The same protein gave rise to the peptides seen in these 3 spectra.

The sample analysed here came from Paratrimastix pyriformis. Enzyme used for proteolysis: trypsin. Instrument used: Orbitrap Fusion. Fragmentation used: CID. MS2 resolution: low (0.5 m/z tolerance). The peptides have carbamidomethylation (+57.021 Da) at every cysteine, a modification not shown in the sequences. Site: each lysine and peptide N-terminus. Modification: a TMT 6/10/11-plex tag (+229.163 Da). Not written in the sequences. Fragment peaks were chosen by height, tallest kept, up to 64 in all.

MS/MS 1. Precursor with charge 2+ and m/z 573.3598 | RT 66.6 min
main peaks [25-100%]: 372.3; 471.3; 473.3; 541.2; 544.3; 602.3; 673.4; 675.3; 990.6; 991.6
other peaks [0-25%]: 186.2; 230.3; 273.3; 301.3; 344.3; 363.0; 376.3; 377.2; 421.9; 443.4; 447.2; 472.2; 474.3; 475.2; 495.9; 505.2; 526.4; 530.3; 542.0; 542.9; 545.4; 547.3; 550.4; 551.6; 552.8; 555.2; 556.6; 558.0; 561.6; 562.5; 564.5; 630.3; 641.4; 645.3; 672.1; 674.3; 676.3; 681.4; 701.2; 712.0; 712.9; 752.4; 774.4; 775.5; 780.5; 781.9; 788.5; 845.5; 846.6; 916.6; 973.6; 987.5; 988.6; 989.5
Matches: {"AAVMAPK": "very high, 99%"}
Annotation:
273.3 a1
301.3 b1
344.3 a2
372.3 b2
376.3 y1
377.2 y1 13C
443.4 a3
471.3 b3
472.2 b3 13C
473.3 y2
474.3 y2 13C
526.4 y3-H2O
544.3 y3
545.4 y3 13C
564.5 parent-H2O++
602.3 b4
673.4 b5
674.3 b5 13C
675.3 y4
676.3 y4 13C
752.4 b6-H2O
774.4 y5
775.5 y5 13C
845.5 y6
846.6 y6 13C

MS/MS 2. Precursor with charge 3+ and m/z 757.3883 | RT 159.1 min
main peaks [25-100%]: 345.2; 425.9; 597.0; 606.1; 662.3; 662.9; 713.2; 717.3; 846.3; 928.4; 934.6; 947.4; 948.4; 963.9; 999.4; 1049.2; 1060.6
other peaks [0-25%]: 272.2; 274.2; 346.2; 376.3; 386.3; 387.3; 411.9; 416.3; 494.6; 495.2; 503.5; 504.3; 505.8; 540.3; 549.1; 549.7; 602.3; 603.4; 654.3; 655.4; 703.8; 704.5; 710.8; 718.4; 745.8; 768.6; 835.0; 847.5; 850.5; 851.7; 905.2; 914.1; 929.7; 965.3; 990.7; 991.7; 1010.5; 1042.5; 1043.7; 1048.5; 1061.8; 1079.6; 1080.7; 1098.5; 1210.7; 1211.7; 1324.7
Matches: {"FYNPVCSLLTEDWAAVR": "very high, 99%"}
Annotation:
274.2 y2
345.2 y3
376.3 b4++
416.3 y4
425.9 b5++
505.8 b6++
540.3 b2
597.0 b8-H2O++
602.3 y5
606.1 b8++
654.3 b3
655.4 b3 13C
662.3 b9++
710.8 y12++
713.2 b10++
717.3 y6
718.4 y6 13C
768.6 b11-H2O++
835.0 b12++
846.3 y7
850.5 b5
928.4 b13++
947.4 y8 or y16++
963.9 b14++
999.4 b15++
1010.5 b6
1042.5 y9-H2O
1048.5 b16++
1060.6 y9
1210.7 b8
1211.7 b8 13C

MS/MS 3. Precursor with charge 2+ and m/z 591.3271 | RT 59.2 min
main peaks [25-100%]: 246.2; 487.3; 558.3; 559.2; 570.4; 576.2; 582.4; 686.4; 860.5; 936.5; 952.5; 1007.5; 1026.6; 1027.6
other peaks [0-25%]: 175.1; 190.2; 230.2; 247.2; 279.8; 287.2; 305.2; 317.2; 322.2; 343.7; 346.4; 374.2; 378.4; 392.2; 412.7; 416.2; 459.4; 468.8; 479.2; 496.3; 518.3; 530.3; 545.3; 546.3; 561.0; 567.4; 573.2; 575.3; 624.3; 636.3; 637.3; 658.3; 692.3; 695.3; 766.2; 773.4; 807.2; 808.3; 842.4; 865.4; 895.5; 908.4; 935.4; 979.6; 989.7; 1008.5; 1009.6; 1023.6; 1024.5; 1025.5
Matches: {"GSLAQSSFR": "very high, 99%"}
Annotation:
175.1 y1
287.2 b1
305.2 y2-NH3
322.2 y2
374.2 b2
392.2 y3-NH3
459.4 a3
479.2 y4-NH3
487.3 b3
496.3 y4
530.3 a4
558.3 b4
582.4 parent-H2O++
624.3 y5
658.3 a5
686.4 b5
695.3 y6
773.4 b6
808.3 y7
842.4 b7-H2O
860.5 b7
895.5 y8
979.6 a8
1007.5 b8
1008.5 b8 13C

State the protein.
Ribosome biogenesis protein BMS1 (PAPYR_7840, A0ABQ8UEF3).